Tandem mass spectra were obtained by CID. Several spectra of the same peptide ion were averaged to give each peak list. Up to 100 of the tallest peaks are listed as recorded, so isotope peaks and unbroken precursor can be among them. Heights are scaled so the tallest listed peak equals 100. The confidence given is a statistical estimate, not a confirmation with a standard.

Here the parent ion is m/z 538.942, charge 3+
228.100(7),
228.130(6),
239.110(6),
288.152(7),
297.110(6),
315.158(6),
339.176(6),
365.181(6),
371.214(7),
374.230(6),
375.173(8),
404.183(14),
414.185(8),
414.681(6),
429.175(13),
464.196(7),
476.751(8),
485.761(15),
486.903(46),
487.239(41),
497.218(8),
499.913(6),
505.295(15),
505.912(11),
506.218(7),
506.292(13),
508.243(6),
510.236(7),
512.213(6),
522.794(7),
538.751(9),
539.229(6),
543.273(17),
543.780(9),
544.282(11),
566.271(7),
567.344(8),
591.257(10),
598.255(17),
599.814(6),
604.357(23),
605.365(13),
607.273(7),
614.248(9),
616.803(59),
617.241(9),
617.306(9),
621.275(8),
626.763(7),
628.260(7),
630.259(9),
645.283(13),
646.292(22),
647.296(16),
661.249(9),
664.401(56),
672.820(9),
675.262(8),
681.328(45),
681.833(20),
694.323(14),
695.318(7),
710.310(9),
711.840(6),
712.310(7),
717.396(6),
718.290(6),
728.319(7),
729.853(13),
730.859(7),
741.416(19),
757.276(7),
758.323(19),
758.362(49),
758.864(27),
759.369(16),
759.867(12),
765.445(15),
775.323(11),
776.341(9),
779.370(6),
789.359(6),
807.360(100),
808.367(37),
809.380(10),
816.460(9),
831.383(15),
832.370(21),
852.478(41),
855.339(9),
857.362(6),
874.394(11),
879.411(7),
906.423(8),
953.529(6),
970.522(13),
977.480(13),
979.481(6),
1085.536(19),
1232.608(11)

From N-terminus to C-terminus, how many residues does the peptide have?
It has 15 residues.

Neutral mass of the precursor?
That works out to 1613.804 Da: (m/z − 1.00728) × 3.

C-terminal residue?
Lysine, written K.

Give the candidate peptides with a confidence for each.
VGPEFDQTHVSTAVK
ID confidence: 99%

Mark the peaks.
* 616.803 = y11^2+
* 758.362 = y14^2+
* 486.903 = y13^3+
* 681.328 = y12^2+
* 487.239 = y13^3+ 13C
* 758.864 = y14^2+ 13C
* 604.357 = y6
* 681.833 = y12^2+ 13C
* 741.416 = y7
* 1085.536 = y10
* 543.273 = y10^2+
* 759.369 = y14^2+ 13C2
* 485.761 = y9^2+
* 505.295 = y5
* 605.365 = y6 13C
* 645.283 = b6
* 729.853 = y13^2+
* 970.522 = y9
* 759.867 = y14^2+ 13C3
* 505.912 = y14^3+
* 874.394 = b8
* 1232.608 = y11
* 544.282 = y10^2+ 13C2
* 543.780 = y10^2+ 13C
* 672.820 = y12-17^2+
* 617.306 = y11^2+ 13C
* 617.241 = internal-PEFDQ
* 476.751 = y9-18^2+
* 497.218 = b9-18^2+
* 506.218 = b9^2+
* 288.152 = internal-VST
* 371.214 = y7^2+
* 718.290 = internal-PEFDQT
* 365.181 = b4-18
* 857.362 = b8-17